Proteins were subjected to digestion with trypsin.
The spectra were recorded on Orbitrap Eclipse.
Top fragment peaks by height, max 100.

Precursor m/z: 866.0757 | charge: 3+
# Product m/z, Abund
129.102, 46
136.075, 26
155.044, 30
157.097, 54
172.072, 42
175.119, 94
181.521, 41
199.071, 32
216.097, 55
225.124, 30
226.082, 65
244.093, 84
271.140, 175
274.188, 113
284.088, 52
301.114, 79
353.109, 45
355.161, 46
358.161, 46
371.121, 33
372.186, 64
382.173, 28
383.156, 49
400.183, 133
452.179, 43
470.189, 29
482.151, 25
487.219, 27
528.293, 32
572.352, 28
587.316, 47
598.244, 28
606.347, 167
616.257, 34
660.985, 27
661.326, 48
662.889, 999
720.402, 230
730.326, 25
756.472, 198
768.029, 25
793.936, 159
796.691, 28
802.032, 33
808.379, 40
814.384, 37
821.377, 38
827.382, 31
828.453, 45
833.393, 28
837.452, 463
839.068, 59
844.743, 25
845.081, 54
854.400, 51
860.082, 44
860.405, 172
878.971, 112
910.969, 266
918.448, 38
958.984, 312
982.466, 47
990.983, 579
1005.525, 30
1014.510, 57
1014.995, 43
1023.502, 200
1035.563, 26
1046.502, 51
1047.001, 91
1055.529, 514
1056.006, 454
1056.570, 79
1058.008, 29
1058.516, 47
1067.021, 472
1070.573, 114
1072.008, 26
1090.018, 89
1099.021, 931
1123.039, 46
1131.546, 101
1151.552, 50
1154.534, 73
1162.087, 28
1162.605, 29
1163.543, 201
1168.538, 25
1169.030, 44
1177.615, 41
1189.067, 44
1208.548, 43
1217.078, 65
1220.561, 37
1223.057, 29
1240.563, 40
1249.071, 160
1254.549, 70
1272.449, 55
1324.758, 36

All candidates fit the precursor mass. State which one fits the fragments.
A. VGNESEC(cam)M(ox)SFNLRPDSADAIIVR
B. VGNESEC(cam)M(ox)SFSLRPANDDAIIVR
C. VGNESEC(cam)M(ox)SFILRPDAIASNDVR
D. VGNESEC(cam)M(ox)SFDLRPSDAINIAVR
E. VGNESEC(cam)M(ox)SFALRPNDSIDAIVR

Answer: D, VGNESEC(cam)M(ox)SFDLRPSDAINIAVR. Series b and y, matched ions: 17 for A, 16 for B, 17 for C, 23 for D and 16 for E.

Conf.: very strong
Marked peaks:
* 129.102 = a(2)
* 157.097 = b(2)
* 172.072 = int GN
* 175.119 = y(1)
* 216.097 = int NE-CO
* 226.082 = int NE-H2O
* 244.093 = int NE
* 271.140 = b(3)
* 274.188 = y(2)
* 301.114 = int GNE
* 372.186 = a(4)
* 382.173 = b(4)-H2O
* 383.156 = b(4)-NH3
* 400.183 = b(4)
* 470.189 = b(5)-NH3
* 487.219 = b(5)
* 528.293 = y(10)++
* 572.352 = y(5)
* 598.244 = b(6)-H2O
* 606.347 = y(11)++
* 616.257 = b(6)
* 662.889 = y(12)++
* 720.402 = y(13)++
* 756.472 = y(7)
* 793.936 = y(14)++
* 828.453 = y(15)-H2O++
* 837.452 = y(15)++
* 844.743 = prec-CH4SO+++
* 845.081 = prec-CH4SO+++ iso1
* 860.405 = prec-NH3+++
* 878.971 = y(16)-CH4SO++
* 910.969 = y(16)++
* 958.984 = y(17)-CH4SO++
* 982.466 = y(17)-NH3++
* 990.983 = y(17)++
* 1046.502 = y(18)-H2O++
* 1047.001 = y(18)-NH3++
* 1067.021 = y(19)-CH4SO++
* 1090.018 = y(19)-H2O++
* 1099.021 = y(19)++
* 1131.546 = y(20)-CH4SO++
* 1154.534 = y(20)-H2O++
* 1163.543 = y(20)++
* 1217.078 = y(22)-CH4SO++
* 1220.561 = y(21)++
* 1240.563 = y(22)-NH3++
* 1249.071 = y(22)++
* 1272.449 = b(11)
* 1324.758 = y(12)